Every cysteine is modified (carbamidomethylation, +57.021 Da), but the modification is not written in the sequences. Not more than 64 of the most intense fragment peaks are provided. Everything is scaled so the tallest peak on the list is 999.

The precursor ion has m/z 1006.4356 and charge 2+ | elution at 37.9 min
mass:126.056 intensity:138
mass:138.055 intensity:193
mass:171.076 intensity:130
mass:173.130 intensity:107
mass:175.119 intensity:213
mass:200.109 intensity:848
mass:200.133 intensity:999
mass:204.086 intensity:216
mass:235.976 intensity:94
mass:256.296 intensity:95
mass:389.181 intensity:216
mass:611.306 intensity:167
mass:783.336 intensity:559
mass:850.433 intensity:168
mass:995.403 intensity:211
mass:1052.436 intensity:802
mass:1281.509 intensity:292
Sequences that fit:
1) SLDSTNLNDGPDGDIYCR	90%
Modified residues: only the fixed ones; Formula: C81H126N24O34S; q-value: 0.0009
Ion assignments:
y1+ +R: 175.119
y4+ +IYC: 611.306
y6+ +GD: 783.336
y8+ +PD: 995.403
y9+ +G: 1052.436
y11+ +ND: 1281.509
a2+: 173.130

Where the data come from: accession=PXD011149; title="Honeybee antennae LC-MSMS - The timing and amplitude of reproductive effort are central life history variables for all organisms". Taxon: Apis mellifera. Digestion enzyme: trypsin. MS instrument: Q Exactive.